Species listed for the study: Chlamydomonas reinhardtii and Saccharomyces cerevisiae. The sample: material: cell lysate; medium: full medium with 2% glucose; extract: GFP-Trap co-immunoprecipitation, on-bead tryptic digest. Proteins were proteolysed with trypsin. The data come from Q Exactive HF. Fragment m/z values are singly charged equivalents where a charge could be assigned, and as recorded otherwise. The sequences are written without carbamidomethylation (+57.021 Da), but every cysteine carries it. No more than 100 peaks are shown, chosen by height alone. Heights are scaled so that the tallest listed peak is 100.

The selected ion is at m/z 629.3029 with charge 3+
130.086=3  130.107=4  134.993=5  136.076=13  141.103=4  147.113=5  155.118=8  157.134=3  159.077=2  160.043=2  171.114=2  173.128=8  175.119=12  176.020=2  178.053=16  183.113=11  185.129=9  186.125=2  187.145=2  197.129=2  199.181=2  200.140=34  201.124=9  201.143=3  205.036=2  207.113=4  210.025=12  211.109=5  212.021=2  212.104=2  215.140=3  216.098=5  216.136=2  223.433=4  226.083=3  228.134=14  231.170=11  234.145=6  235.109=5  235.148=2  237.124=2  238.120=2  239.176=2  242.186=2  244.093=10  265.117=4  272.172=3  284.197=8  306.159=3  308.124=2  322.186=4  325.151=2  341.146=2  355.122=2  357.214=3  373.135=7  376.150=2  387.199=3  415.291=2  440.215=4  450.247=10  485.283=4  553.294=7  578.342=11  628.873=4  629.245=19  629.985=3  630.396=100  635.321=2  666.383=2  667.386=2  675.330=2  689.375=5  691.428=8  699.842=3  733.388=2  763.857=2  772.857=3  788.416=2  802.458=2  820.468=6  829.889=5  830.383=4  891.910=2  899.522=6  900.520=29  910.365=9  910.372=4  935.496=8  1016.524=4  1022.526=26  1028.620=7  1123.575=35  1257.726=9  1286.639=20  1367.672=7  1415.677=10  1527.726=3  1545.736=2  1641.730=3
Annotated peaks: 175.119 -> y1, 322.186 -> y2, 450.247 -> y3, 578.342 -> y4, 691.428 -> y5, 820.468 -> y6, 935.496 -> y7, 1022.526 -> y8, 1123.575 -> y9, 1286.639 -> y10, 1415.677 -> y11, 829.889 -> y13²⁺, 228.134 -> b2, 802.458 -> y6-H2O, 763.857 -> y12-H2O²⁺, 1641.730 -> y13-NH3, 211.109 -> b2-NH3, 325.151 -> b3-NH3, 200.140 -> a2, 216.098 -> NE-CO internal, 226.083 -> NE-H2O internal, 237.124 -> YT-CO internal, 242.186 -> IK internal, 244.093 -> NE internal, 265.117 -> YT internal, 355.122 -> NEE-H2O internal, 373.135 -> NEE internal, 136.076 -> imm. Y, 201.143 -> a2 M+1
Match: NLNEEYTSDEIKQFR
ID confidence: almost certain
Competing matches: nothing close
Mods: none | Elemental formula: C81H124N22O30 | Monoisotopic mass: 1884.8854 Da | Precursor mass error: +0.8 ppm | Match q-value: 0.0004 | Organism: Saccharomyces cerevisiae | Measured neutral mass: 1884.887 Da | Residues the ladder does not order: N1-L2, N3-E4